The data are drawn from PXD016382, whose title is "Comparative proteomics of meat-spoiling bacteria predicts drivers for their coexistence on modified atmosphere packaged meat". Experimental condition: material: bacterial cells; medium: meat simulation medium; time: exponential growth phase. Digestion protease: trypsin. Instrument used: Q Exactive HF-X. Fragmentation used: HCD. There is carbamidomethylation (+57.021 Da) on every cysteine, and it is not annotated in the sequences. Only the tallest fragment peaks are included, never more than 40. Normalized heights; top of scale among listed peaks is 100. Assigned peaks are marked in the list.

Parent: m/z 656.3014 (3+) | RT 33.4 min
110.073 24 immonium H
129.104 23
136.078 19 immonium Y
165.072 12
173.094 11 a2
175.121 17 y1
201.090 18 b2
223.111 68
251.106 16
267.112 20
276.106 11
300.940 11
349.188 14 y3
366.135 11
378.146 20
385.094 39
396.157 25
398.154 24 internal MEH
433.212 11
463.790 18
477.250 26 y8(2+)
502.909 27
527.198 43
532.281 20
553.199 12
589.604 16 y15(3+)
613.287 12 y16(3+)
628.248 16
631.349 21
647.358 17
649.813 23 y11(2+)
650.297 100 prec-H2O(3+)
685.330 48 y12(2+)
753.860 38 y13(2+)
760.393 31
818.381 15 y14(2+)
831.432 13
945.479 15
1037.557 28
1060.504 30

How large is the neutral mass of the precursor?
From (m/z − 1.00728) × 3 we get 1965.882 Da.

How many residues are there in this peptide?
17 residues.

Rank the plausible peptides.
EAMEHATEDLYRGDSSR
Estimated probability: 0.99
Likely interfering peptide: SYDNAEVVEER (2+), giving 251.11 is b2, 366.14 is b3, 433.21 is y3, 532.28 is y4, 631.35 is y5, 760.39 is y6, 831.43 is y7, 945.48 is y8, 1060.50 is y9